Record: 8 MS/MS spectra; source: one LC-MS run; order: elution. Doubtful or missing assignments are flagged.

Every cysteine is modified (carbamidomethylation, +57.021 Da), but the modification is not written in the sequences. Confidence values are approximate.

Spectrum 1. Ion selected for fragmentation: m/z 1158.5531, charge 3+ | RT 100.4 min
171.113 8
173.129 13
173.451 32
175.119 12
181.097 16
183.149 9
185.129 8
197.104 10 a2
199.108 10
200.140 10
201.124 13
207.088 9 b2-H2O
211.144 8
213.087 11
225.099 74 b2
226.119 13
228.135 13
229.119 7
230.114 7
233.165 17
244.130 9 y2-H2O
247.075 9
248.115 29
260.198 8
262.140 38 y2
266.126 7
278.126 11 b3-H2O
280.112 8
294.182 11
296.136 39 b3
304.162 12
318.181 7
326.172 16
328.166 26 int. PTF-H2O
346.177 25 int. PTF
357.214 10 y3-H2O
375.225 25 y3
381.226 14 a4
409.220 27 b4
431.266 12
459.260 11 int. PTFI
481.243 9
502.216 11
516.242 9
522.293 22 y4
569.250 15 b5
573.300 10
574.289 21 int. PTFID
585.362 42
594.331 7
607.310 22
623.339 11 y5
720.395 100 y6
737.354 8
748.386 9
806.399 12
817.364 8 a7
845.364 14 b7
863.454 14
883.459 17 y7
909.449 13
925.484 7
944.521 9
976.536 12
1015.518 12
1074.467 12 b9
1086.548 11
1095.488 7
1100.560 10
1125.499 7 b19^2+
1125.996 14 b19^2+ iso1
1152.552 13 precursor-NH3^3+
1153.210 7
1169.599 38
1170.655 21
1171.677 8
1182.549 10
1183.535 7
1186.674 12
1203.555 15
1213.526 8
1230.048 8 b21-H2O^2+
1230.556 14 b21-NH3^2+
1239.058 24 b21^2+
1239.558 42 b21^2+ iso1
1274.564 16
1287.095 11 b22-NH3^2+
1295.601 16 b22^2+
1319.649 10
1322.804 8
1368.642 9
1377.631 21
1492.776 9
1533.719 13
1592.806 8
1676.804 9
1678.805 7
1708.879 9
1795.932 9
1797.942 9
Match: HSAICFETQEAPSLYRDEDINIYPTFIDK at M+1
Conf.: 0.95
Elemental formula: C155H230N38O51S | Theoretical neutral mass: 3471.6293 Da | From protein: Aldose 1-epimerase (HMPREF0397_1970, D5RFI5) | Observed mass: 3472.637 Da (M+1 peak)

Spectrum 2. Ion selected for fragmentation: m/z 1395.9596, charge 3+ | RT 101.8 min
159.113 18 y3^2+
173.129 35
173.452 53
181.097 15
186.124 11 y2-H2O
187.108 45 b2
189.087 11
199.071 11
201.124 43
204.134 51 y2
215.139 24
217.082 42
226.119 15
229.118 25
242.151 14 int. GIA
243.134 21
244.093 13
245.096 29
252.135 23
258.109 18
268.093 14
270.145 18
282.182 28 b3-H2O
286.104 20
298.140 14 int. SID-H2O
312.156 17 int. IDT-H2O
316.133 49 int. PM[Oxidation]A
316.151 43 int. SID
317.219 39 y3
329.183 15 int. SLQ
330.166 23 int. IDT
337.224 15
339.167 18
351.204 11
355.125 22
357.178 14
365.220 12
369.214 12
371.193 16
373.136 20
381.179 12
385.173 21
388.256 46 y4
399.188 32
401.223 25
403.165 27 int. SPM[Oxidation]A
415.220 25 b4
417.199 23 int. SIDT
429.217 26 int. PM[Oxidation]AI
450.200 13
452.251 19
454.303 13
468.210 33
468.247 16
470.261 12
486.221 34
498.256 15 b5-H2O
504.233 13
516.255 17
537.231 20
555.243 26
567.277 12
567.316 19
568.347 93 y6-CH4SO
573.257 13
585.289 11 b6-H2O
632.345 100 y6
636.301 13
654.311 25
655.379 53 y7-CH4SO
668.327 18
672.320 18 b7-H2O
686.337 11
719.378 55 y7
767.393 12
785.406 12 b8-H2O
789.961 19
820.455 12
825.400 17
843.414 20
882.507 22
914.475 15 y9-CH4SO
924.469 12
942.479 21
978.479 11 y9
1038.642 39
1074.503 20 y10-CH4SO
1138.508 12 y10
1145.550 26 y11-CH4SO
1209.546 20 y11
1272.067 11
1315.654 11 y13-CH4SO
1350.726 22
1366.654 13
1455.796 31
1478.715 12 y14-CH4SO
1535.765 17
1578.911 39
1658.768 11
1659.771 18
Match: VSIDTSSLQYEN[Deamidated]DDIMRPQFGEDYGIACCVSPM[Oxidation]AIGK at M+2
Conf.: 0.45
Also possible: VSIDTSSLQYENDDIMRPQ[Deamidated]FGEDYGIACCVSPM[Oxidation]AIGK at M+2 (0.15); VSIDTSSLQYENDDIMRPQFGEDYGIACCVSPM[Oxidation]AIGK at M+3 (0.15); VSIDTSSLQ[Deamidated]YENDDIMRPQFGEDYGIACCVSPM[Oxidation]AIGK at M+2 (0.15)
From protein: Formate acetyltransferase (pflB, D5RDZ7) | Observed mass: 4184.857 Da (M+2 peak)

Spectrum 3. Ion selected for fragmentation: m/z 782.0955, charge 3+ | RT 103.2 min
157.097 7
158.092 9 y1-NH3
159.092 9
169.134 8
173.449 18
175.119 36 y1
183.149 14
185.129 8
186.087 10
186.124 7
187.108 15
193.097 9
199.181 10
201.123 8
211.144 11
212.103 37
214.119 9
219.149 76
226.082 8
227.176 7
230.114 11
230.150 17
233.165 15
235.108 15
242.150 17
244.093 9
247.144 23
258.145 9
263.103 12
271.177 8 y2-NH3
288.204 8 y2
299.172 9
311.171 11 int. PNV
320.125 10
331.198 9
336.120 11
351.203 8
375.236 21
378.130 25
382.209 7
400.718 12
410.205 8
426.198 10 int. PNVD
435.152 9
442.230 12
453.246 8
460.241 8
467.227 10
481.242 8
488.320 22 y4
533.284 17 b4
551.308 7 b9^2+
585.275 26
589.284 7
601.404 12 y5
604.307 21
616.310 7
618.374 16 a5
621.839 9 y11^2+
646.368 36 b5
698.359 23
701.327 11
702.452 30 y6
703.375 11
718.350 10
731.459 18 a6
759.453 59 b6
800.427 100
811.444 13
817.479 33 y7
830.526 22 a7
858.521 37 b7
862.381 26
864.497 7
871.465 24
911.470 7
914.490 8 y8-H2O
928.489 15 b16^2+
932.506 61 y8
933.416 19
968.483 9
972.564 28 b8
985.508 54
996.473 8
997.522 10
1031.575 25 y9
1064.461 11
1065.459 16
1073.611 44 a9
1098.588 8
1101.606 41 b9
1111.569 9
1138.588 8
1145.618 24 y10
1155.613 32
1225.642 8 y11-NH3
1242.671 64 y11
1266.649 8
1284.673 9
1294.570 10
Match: RFQTILVNEPNVDDTISILR at M+1
Conf.: 0.99
Elemental formula: C103H171N29O33 | Theoretical neutral mass: 2342.2594 Da | From protein: Chaperone protein ClpB (clpB, Q8RHQ8) | Observed mass: 2343.265 Da (M+1 peak)

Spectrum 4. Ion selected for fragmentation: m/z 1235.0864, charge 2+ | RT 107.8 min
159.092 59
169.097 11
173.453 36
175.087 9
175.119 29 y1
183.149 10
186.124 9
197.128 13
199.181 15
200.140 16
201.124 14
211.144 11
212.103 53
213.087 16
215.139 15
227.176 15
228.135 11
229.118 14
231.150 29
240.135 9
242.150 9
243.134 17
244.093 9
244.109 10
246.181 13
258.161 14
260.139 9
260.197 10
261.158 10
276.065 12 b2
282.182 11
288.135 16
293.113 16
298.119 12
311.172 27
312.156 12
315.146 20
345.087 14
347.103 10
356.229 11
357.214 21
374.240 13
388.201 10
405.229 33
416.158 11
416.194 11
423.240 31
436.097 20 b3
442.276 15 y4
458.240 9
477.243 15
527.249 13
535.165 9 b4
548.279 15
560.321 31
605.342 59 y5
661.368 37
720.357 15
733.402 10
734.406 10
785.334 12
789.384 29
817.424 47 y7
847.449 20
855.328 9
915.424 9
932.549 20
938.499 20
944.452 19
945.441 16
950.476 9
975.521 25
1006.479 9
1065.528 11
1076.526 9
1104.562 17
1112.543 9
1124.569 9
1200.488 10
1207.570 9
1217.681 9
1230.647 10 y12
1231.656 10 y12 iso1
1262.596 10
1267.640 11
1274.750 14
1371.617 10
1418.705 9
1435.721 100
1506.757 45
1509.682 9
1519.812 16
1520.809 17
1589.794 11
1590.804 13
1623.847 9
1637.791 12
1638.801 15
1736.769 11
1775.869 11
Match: CDCVFVTNEIGSGLVPDYPLGR at M+1
Conf.: 0.90
Elemental formula: C107H166N28O35S2 | Theoretical neutral mass: 2467.1512 Da | From protein: Bifunctional adenosylcobalamin biosynthesis protein CobU (HMPREF0397_1589, D5REF4) | Observed mass: 2468.158 Da (M+1 peak)
Probable co-eluting peptide: KFFPNVTDEEWNDWTWQVK/2 at m/z 1235.08, with y2 246.181, y3 374.240, b3 423.240, y4 560.321, y5 661.368, b6 733.402, y6 847.449, b10 1207.570, y9 1262.596, y13 1736.769

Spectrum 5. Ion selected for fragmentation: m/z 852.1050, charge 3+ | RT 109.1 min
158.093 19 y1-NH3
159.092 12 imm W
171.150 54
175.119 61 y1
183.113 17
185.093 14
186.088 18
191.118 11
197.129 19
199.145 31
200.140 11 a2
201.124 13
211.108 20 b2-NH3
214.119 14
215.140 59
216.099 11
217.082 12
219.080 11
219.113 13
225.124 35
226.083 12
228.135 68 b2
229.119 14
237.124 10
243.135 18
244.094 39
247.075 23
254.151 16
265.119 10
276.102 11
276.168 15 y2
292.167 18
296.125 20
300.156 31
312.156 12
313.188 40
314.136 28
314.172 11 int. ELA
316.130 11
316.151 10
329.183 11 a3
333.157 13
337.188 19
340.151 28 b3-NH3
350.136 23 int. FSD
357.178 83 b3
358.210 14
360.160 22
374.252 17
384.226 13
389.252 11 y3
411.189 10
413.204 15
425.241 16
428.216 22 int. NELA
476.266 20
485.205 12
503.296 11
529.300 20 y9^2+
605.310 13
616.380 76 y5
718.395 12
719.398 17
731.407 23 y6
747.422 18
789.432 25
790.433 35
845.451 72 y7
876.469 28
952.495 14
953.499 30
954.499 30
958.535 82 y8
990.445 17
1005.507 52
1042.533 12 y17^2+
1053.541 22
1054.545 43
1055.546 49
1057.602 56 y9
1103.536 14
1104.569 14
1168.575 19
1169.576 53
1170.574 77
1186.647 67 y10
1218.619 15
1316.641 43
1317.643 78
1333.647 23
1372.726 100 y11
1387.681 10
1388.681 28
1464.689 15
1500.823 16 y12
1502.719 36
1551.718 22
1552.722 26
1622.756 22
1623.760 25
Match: INELAFSDYKWEVLNDNLITR at M+1
Conf.: 0.99
Elemental formula: C116H177N29O36 | Theoretical neutral mass: 2552.2911 Da | From protein: von Willebrand factor type A domain protein (HMPREF0397_0220, D5RAI5) | Observed mass: 2553.293 Da (M+1 peak)

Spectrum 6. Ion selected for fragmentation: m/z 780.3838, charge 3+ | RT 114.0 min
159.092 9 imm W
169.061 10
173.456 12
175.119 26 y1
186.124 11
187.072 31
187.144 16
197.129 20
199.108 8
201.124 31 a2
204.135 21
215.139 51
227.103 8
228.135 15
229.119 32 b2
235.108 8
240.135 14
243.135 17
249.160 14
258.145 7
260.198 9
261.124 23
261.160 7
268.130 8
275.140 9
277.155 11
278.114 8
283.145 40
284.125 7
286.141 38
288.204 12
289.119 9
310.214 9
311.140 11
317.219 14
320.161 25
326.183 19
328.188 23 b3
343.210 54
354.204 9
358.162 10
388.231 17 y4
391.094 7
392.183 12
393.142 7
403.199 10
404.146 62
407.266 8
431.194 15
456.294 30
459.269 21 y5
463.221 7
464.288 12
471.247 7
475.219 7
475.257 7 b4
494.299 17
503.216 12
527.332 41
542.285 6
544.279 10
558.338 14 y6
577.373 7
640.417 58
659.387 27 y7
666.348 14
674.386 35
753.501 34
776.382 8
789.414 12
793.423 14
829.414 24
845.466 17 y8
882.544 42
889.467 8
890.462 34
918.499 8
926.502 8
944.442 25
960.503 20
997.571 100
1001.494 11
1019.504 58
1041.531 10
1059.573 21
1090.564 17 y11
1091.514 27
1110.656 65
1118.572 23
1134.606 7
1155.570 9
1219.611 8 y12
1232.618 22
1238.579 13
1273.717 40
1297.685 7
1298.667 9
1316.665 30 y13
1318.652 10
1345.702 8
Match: DLVFMSESIPEGSTWTVAGVGR at M+1
Conf.: 0.90
Elemental formula: C103H160N26O34S | Theoretical neutral mass: 2337.1311 Da | From protein: 3-keto-5-aminohexanoate cleavage enzyme (kce, Q8RHX2) | Observed mass: 2338.130 Da (M+1 peak)

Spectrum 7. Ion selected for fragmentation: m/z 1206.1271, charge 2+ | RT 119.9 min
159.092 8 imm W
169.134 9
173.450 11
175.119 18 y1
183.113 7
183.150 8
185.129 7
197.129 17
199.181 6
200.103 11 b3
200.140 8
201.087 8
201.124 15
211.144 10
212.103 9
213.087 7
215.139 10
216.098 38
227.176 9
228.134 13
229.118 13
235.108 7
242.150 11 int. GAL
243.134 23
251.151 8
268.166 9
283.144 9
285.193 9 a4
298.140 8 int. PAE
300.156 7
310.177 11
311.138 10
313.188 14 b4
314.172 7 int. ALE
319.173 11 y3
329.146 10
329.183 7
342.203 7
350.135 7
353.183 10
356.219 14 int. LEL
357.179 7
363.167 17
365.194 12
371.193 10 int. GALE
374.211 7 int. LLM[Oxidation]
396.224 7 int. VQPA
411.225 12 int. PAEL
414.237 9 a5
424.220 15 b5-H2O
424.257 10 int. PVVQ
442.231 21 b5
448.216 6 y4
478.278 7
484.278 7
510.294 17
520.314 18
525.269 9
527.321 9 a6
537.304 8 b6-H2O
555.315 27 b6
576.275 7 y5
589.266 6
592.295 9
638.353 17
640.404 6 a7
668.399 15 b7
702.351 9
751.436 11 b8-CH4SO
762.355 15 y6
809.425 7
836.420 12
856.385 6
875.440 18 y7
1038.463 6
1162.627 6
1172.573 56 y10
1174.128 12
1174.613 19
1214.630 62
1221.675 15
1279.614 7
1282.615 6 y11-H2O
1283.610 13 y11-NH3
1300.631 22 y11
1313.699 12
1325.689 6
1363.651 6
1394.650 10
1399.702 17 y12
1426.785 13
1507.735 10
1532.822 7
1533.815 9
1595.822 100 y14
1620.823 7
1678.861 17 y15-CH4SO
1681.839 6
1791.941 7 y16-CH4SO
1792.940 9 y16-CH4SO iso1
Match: AGALELLM[Oxidation]PVVQPAELWQESGR at M+1
Conf.: 0.99
Elemental formula: C107H172N28O33S | Theoretical neutral mass: 2409.2362 Da | From protein: Proline--tRNA ligase (proS, Q8RIE2) | Observed mass: 2410.240 Da (M+1 peak)

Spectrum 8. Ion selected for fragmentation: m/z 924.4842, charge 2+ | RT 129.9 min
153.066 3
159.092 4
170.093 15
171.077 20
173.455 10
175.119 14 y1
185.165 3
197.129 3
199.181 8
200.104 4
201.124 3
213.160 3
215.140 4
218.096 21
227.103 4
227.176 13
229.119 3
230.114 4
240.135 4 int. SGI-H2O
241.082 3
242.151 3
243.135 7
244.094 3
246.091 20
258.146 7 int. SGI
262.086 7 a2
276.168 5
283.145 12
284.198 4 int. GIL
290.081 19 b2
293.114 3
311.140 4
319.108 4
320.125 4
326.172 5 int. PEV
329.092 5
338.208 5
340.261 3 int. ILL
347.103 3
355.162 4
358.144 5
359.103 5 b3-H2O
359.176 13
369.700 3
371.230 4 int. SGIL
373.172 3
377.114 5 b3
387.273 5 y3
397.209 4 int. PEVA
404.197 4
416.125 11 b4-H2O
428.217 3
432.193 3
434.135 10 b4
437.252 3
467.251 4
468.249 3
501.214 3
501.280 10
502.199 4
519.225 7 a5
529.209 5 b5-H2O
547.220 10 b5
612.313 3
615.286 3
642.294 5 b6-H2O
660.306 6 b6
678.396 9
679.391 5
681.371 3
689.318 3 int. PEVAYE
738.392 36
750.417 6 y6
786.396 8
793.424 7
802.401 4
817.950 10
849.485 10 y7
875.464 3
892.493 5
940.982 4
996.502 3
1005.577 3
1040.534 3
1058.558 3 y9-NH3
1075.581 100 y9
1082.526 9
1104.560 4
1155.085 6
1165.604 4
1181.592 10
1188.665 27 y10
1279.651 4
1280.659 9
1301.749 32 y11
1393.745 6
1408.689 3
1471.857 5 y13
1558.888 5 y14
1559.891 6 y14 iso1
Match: [Carbamyl]-DMSGILLPEVAYELVR
Conf.: 0.75
Observed mass: 1846.954 Da

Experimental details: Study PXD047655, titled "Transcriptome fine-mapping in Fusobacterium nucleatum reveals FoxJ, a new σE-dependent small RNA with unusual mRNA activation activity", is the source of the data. Sample from Fusobacterium nucleatum subsp. nucleatum ATCC 23726. Conditions of this sample: strain: ATCC 23726; material: cells; genome: NZ_CP028109.1. Proteins were subjected to digestion with trypsin. How were the spectra acquired? On Orbitrap Fusion, using HCD.